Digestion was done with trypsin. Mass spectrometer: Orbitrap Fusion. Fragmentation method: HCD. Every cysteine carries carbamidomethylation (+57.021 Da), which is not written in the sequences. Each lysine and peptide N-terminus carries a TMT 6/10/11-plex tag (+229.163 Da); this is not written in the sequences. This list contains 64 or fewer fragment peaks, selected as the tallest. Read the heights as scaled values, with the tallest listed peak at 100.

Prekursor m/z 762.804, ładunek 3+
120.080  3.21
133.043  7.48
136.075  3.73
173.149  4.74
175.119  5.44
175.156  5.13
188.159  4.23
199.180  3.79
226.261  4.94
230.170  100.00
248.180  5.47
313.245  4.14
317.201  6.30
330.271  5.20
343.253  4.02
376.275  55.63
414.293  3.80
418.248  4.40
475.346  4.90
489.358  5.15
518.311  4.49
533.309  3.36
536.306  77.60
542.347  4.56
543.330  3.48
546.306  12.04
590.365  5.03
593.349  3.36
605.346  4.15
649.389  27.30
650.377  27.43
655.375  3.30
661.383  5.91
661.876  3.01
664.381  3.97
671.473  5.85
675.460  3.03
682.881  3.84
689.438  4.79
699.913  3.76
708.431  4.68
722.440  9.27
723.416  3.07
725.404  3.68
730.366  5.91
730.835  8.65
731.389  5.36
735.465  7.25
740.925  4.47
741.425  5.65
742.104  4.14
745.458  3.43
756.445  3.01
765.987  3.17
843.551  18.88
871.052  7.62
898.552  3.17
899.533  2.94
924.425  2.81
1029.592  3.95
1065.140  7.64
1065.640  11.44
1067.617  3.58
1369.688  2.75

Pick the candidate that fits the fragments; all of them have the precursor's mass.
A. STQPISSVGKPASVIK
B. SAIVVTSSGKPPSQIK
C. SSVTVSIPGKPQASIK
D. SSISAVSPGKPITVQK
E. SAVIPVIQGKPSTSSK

A - STQPISSVGKPASVIK. The b and y ions that match come to 13 for A, 5 for B, 4 for C, 2 for D and 3 for E.

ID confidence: near certain
Peak labels:
y1 376.275
y2 489.358
y4 675.460
y6 843.551
y11++ 765.987
y13++ 871.052
b1 317.201
b2 418.248
b3 546.306
b5 756.445
b8 1029.592
b10++ 722.440
b14++ 899.533
a3 518.311
intact tag 230.170